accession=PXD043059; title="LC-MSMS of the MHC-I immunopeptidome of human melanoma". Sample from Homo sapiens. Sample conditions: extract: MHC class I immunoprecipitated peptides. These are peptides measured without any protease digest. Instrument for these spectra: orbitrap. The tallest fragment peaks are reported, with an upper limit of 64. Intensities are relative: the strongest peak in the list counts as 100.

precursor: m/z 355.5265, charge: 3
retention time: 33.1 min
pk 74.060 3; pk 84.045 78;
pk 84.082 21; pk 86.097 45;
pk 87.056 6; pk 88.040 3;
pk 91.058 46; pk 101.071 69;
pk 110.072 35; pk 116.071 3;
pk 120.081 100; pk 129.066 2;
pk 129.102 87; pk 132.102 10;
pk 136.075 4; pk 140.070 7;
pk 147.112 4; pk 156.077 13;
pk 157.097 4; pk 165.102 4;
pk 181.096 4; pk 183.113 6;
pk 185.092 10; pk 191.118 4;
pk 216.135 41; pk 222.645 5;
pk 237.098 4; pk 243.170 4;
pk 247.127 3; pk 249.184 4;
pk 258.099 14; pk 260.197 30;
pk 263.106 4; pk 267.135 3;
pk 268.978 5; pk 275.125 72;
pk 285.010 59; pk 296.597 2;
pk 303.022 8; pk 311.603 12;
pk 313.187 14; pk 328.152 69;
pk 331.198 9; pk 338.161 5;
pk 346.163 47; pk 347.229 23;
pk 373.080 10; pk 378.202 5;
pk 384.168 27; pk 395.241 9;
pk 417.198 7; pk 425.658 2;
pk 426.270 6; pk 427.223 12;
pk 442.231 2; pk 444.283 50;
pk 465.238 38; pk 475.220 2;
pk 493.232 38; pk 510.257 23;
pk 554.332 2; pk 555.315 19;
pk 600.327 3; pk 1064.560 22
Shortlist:
- HHAFQPSKL (confident)
Modified residues: none
Formula: C49H73N15O12
Calculated mass: 1063.5563 Da
Error: +1.3 ppm
Cleavages seen: 7 of 8
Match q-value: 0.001
Protein: Ubiquitin carboxyl-terminal hydrolase 19 (USP19, O94966)
Location: 562-570
Organism: Homo sapiens
Measured neutral mass: 1063.558 Da
Residues the ladder does not order: none
Interpreted peaks: imm(Q-NH3) (84.045); imm(K-NH3) (84.082); imm(L/I) (86.097); imm(Q) (101.071); imm(H) (110.072); imm(F) (120.081); y1 (132.102); internal PS-CO (157.097); internal PS (185.092); internal SK (216.135); y4++ (222.645); y2-NH3 (243.170); y2 (260.197); b2 (275.125); internal PSK (313.187); b3-H2O (328.152); b3 (346.163); y3 (347.229); y4-H2O (426.270); y4 (444.283); a4 (465.238); b4-H2O (475.220); b4 (493.232); y5-H2O (554.332); y5-NH3 (555.315); precursor (1064.560)